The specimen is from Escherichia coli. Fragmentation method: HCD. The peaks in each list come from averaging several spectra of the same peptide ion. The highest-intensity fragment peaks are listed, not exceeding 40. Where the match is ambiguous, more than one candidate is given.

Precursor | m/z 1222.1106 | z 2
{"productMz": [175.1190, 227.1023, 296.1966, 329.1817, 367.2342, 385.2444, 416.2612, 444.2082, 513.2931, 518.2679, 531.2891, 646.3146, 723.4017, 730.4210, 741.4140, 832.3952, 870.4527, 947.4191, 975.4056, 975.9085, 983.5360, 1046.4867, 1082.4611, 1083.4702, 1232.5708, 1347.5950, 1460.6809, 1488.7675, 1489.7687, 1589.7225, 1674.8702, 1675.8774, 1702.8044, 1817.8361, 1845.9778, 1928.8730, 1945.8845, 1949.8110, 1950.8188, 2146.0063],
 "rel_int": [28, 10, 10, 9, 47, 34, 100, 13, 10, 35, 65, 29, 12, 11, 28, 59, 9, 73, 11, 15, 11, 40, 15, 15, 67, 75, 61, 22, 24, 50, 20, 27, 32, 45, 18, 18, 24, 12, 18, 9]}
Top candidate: IAISLQDLELDWVDWDN(deam)GALR - confident
Mods: deamidation on N17
Cleavages seen: 16 of 20
Taxon: Escherichia coli
Residues whose order the peaks leave open: I1-I3, G18-L20
Interpreted peaks:
- y1, 175.1190
- y4, 416.2612
- y5, 531.2891
- y6, 646.3146
- y7, 832.3952
- y8, 947.4191
- y9, 1046.4867
- y10, 1232.5708
- y11, 1347.5950
- y12, 1460.6809
- y13, 1589.7225
- y14, 1702.8044
- y15, 1817.8361
- y16, 1945.8845
- y18, 2146.0063
- b4, 385.2444
- b7, 741.4140
- b9, 983.5360
- y16-NH3, 1928.8730
- b4-H2O, 367.2342
- b7-H2O, 723.4017
- internal SLQ, 329.1817
- internal SLQD, 444.2082